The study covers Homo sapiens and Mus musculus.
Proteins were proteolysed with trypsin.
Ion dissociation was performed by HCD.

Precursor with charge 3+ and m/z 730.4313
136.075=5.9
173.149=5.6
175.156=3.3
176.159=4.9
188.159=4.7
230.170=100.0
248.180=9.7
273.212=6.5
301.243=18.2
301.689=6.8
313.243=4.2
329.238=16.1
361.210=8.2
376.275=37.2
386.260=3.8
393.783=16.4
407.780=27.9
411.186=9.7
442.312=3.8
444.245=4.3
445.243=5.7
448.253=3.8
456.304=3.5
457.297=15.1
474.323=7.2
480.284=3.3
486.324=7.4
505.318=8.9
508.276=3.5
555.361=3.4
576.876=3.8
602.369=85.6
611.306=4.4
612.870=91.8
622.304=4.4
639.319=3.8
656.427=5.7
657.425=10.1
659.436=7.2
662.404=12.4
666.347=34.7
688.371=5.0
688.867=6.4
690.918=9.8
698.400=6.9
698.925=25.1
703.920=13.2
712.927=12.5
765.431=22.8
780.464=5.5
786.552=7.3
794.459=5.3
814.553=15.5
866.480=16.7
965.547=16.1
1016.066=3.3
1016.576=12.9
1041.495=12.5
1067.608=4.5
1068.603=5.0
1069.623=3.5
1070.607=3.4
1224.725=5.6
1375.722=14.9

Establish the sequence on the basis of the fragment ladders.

Taking the precursor at m/z 730.4313 with its charge of 3+, we get a neutral mass of 2188.272 Da.

y ladder as read from the C-terminus, with water plus a proton (19.018) as the base:
y1 376.275: +357.257 = K(+229.16)
y2 505.318: +129.043 = E
y3 602.369: +97.051 = P
y4 765.431: +163.062 = Y
y5 866.480: +101.049 = T
y6 965.547: +99.067 = V
y(n) 1375.722: +410.175 = a gap, left open
The last y ion falls 813.56 short of MH+, which corresponds to a gap, left open

b ladder, read from the N-terminal end, beginning with a proton (1.007):
b1 329.238: +328.231 = V with the terminal +229.16
b2 457.297: +128.059 = Q
b3 814.553: +357.256 = K(+229.16)
b(n) 1224.725: +410.172 = a gap, left open

These steps get as far as (+229.16)-VQK(+229.16)[410.172]VTYPEK(+229.16), leaving the gaps open.

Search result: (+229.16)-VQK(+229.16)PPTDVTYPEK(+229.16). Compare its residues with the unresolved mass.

PPTD weighs 410.180, for the gap of 410.172.
Peptide mass: 2188.271 Da (calculated).

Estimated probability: 99%
Fragment annotation:
136.075  immonium Y
230.170  whole tag
301.243  a1
301.689  y3 2+
329.238  b1
376.275  y1
407.780  b3 2+
411.186  internal-PPTD
456.304  b4 2+
457.297  b2
486.324  internal-QK(+229.16)
505.318  y2
555.361  b6 2+
602.369  y3
611.306  internal-PPTDVT
612.870  b7 2+
662.404  b8 2+
688.371  y10 2+
688.867  y10 2+ M+1
703.920  b9-H2O 2+
712.927  b9 2+
765.431  y4
786.552  a3
794.459  b10 2+
814.553  b3
866.480  y5
965.547  y6
1224.725  b7
1375.722  y10